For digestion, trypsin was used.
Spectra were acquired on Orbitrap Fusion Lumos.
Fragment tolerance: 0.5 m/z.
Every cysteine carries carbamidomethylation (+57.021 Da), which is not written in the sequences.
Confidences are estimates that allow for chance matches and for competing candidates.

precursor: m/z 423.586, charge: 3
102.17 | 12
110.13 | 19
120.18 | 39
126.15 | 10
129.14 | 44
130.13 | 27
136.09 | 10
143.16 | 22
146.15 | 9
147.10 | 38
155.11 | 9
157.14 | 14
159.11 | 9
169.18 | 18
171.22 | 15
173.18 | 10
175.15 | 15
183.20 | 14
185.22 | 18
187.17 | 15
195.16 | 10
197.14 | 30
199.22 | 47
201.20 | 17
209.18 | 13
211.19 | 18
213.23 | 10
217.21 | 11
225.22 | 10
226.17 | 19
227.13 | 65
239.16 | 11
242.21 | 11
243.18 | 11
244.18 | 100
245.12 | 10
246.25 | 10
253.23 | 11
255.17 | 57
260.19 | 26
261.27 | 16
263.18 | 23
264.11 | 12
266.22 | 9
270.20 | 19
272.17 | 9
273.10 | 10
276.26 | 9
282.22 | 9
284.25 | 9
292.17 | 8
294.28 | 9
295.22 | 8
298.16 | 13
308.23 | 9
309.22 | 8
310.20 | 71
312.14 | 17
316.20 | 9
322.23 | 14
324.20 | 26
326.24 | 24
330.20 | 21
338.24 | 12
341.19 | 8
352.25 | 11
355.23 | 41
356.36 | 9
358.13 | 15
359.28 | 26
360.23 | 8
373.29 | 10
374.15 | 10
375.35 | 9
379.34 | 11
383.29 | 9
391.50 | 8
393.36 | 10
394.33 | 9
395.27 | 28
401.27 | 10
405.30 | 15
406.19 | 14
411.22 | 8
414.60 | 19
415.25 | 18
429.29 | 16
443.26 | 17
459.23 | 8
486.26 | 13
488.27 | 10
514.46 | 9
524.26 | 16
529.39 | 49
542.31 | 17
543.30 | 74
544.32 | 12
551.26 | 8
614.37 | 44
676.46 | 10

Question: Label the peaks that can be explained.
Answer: y1 +K (147.10) | y2 +P (244.18) | y3 +E (373.29) | y4 +I (486.26) | y5 +G (543.30) | y6 +A (614.37) | b2 +LL (227.13) | b3 +V (326.24) | b5 +SE (542.31) | y1-H2O (129.14) | y2-H2O (226.17) | b2-H2O (209.18) | b4-H2O (395.27) | b5-H2O (524.26) | a2 (199.22) | y5 M+1 (544.32)

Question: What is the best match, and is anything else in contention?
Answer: LLVSELAGIEPK - 99%

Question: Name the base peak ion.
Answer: Ion: y2. m/z: 244.18. Corresponds to the last 2 residues (PK), charge 1+.

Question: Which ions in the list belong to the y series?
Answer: y1, y2, y3, y4, y5 and y6.

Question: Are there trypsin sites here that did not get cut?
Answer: Missed sites: 0.

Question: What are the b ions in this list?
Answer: b2, b3 and b5.